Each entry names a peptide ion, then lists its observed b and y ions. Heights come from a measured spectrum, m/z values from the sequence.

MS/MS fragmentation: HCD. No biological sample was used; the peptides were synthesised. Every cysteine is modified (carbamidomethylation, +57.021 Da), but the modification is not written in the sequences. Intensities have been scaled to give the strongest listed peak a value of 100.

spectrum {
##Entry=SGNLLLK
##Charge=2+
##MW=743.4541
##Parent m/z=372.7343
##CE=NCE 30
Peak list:
145.061 [60](b2) 147.113 [100](y1) 259.104 [42](b3) 260.197 [94](y2) 372.188 [12](b4)
373.281 [51](y3) 485.272 [5](b5) 486.365 [30](y4) 598.356 [2](b6) 600.408 [39](y5)
657.429 [55](y6)
}

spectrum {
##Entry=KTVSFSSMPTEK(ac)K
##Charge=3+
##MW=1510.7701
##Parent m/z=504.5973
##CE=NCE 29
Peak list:
147.113 [2](y1) 317.218 [14](y2) 322.684 [62](y5++) 388.205 [2](y6++) 416.250 [3](b4)
446.261 [6](y3) 547.309 [17](y4) 563.319 [6](b5) 644.361 [100](y5) 650.351 [4](b6)
737.383 [39](b7) 775.402 [3](y6) 862.434 [2](y7) 868.423 [10](b8)
}

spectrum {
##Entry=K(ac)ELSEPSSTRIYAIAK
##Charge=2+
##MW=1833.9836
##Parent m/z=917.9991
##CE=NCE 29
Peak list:
147.113 [18](y1) 218.150 [40](y2) 300.155 [76](b2) 331.234 [13](y3) 402.271 [11](y4)
413.239 [50](b3) 500.271 [9](b4) 565.334 [4](y5) 579.293 [2](b10++) 603.846 [9](y11++)
629.314 [12](b5) 635.836 [5](b11++) 711.883 [3](y13++) 717.367 [2](b12++) 752.886 [15](b13++)
768.425 [23](y14++) 809.428 [2](b14++) 832.946 [4](y15++) 1109.631 [2](y10) 1206.684 [100](y11)
1335.727 [15](y12) 1422.759 [27](y13) 1433.727 [7](b12) 1504.764 [11](b13) 1535.843 [20](y14)
1617.848 [12](b14)
}

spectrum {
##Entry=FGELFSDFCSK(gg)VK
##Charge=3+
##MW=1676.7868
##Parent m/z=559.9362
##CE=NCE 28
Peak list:
147.113 [21](y1) 205.097 [33](b2) 246.181 [17](y2) 288.179 [4](y4++) 334.140 [47](b3)
368.195 [20](y5++) 441.729 [29](y6++) 447.224 [35](b4) 488.319 [20](y3) 499.242 [8](y7++)
542.758 [18](y8++) 575.351 [100](y4) 594.292 [19](b5) 616.292 [39](y9++) 672.834 [21](y10++)
681.324 [4](b6) 735.382 [87](y5) 737.356 [17](y11++) 765.867 [32](y12++) 796.351 [44](b7)
882.450 [25](y6) 943.420 [9](b8) 997.477 [15](y7) 1084.509 [25](y8) 1103.450 [1](b9)
1231.578 [8](y9)
}

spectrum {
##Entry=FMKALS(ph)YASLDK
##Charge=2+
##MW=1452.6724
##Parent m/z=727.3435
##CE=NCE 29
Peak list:
147.113 [53](y1) 262.140 [65](y2) 279.116 [38](b2) 375.224 [23](y3) 407.211 [30](b3)
462.256 [55](y4) 478.248 [75](b4) 533.293 [25](y5) 588.289 [100](y10++) 591.332 [34](b5)
653.809 [30](y11++) 696.356 [41](y6) 863.355 [50](y7) 976.439 [14](y8) 1047.476 [50](y9)
1175.571 [29](y10)
}

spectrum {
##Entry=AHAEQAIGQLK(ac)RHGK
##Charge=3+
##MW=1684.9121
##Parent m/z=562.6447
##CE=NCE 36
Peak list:
147.113 [5](y1) 204.134 [12](y2) 209.103 [100](b2) 269.124 [3](b5++) 280.140 [19](b3)
304.643 [1](b6++) 334.204 [2](y5++) 341.193 [9](y3) 390.746 [4](y6++) 409.183 [6](b4)
454.775 [2](y7++) 483.286 [15](y8++) 497.294 [11](y4) 537.242 [17](b5) 539.828 [12](y9++)
575.346 [13](y10++) 608.279 [23](b6) 639.375 [14](y11++) 667.400 [21](y5) 673.370 [1](b12++)
703.897 [26](y12++) 721.363 [4](b7) 739.415 [91](y13++) 778.384 [3](b8) 780.484 [21](y6)
807.945 [3](y14++) 906.443 [2](b9) 908.542 [9](y7) 965.564 [64](y8) 1078.648 [15](y9)
1149.685 [10](y10) 1277.744 [2](y11)
}

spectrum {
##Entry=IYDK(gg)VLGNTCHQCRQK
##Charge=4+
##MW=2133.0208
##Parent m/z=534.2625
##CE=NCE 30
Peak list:
147.113 [5](y1) 216.140 [2](y3++) 277.155 [9](b2) 367.198 [3](b5++) 392.182 [2](b3)
430.193 [2](y10+++) 467.887 [5](y11+++) 508.729 [4](y7++) 559.253 [8](y8++) 581.623 [6](y13+++)
591.303 [3](y4) 616.275 [10](y9++) 619.965 [12](y14+++) 620.626 [7](b14+++) 634.320 [6](b4)
644.785 [100](y10++) 663.312 [3](b15+++) 674.320 [28](y15+++) 701.327 [74](y11++) 719.362 [4](y5)
733.388 [15](b5) 750.862 [36](y12++) 856.421 [2](y6) 929.444 [3](y14++)
}

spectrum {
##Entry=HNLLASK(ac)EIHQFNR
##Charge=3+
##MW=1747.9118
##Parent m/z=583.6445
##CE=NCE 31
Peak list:
175.119 [14](y1) 252.109 [78](b2) 289.162 [9](y2) 351.178 [44](y5++) 365.193 [25](b3)
407.720 [17](y6++) 436.230 [33](y3) 468.251 [4](b8++) 472.241 [2](y7++) 478.277 [18](b4)
549.314 [21](b5) 557.294 [15](y8++) 564.289 [76](y4) 593.322 [14](b10++) 600.810 [37](y9++)
636.328 [68](y10++) 657.352 [10](b11++) 692.870 [73](y11++) 701.348 [100](y5) 749.412 [71](y12++)
806.452 [75](b7) 814.432 [40](y6) 935.495 [31](b8) 943.474 [42](y7) 1048.579 [17](b9)
1113.580 [12](y8) 1200.612 [29](y9) 1271.649 [34](y10) 1384.733 [8](y11)
}

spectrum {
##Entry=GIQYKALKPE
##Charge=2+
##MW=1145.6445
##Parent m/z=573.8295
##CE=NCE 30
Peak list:
171.113 [9](b2) 245.113 [100](y2) 299.171 [27](b3) 343.216 [1](y6++) 373.208 [12](y3)
424.747 [2](y7++) 462.235 [8](b4) 486.292 [3](y4) 488.777 [16](y8++) 500.303 [5](b9++)
545.319 [2](y9++) 557.329 [10](y5) 590.330 [3](b5) 661.367 [16](b6) 685.424 [13](y6)
774.451 [23](b7) 848.488 [15](y7) 902.546 [12](b8) 976.546 [6](y8)
}

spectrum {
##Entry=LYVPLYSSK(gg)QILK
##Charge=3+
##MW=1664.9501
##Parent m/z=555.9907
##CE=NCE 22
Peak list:
147.113 [4](y1) 260.197 [2](y2) 277.155 [46](b2) 376.223 [12](b3) 415.758 [2](y6++)
459.274 [4](y7++) 473.276 [1](b4) 501.340 [1](y4) 540.806 [3](y8++) 586.360 [2](b5)
597.348 [2](y9++) 645.874 [100](y10++) 695.409 [89](y11++) 743.477 [1](y5) 749.423 [2](b6)
776.940 [13](y12++) 830.509 [2](y6) 917.541 [3](y7) 1080.605 [2](y8)
}

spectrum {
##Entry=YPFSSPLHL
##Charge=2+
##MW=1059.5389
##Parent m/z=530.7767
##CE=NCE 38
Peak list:
132.102 [1](y1) 261.123 [15](b2) 269.161 [100](y2) 382.245 [7](y3) 408.192 [4](b3)
449.245 [13](y8++) 479.298 [44](y4) 495.224 [2](b4) 566.330 [19](y5) 582.256 [2](b5)
653.362 [41](y6) 792.393 [2](b7) 800.430 [46](y7) 897.483 [10](y8)
}

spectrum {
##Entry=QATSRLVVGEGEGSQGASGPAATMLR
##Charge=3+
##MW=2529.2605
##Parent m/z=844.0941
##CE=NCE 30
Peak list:
175.119 [19](y1) 200.103 [10](b2) 288.203 [7](y2) 329.188 [3](b6++) 380.213 [12](y7++)
408.723 [3](y8++) 419.243 [10](y3) 520.291 [29](y4) 521.288 [9](b10++) 544.284 [6](b5)
580.298 [1](y12++) 591.328 [20](y5) 614.320 [1](b12++) 657.368 [4](b6) 662.365 [4](y6)
686.347 [9](b14++) 745.357 [3](y16++) 756.436 [41](b7) 759.418 [59](y7) 778.887 [9](b16++)
816.440 [78](y8) 855.505 [57](b8) 886.432 [3](b19++) 903.472 [97](y9) 912.526 [7](b9)
974.509 [30](y10) 1031.530 [100](y11) 1041.569 [25](b10) 1098.590 [9](b11) 1159.589 [16](y12)
1227.633 [19](b12) 1246.621 [9](y13) 1284.654 [10](b13) 1303.642 [9](y14) 1371.686 [4](b14)
}

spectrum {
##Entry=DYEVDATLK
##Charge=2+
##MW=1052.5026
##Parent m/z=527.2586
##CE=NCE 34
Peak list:
147.113 [19](y1) 260.197 [23](y2) 279.098 [44](b2) 361.245 [21](y3) 408.140 [12](b3)
432.282 [29](y4) 547.309 [48](y5) 646.377 [73](y6) 775.420 [100](y7) 938.483 [1](y8)
}

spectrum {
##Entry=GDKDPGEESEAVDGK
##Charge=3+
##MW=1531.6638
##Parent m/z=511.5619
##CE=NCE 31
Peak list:
147.113 [8](y1) 173.056 [11](b2) 204.134 [62](y2) 209.618 [1](y4++) 245.137 [3](y5++)
257.119 [3](b5++) 285.630 [8](b6++) 301.151 [12](b3) 319.161 [74](y3) 350.151 [18](b7++)
353.174 [6](y7++) 414.672 [12](b8++) 416.178 [42](b4) 418.230 [45](y4) 458.188 [6](b9++)
489.267 [100](y5) 513.230 [6](b5) 522.709 [3](b10++) 558.228 [2](b11++) 559.254 [8](y11++)
570.252 [38](b6) 607.762 [2](b12++) 618.309 [44](y6) 680.815 [6](y13++) 699.294 [62](b7)
705.341 [80](y7) 828.337 [21](b8) 834.384 [26](y8) 915.369 [8](b9) 963.427 [2](y9)
1020.448 [1](y10) 1044.412 [4](b10) 1115.449 [2](b11) 1117.501 [2](y11)
}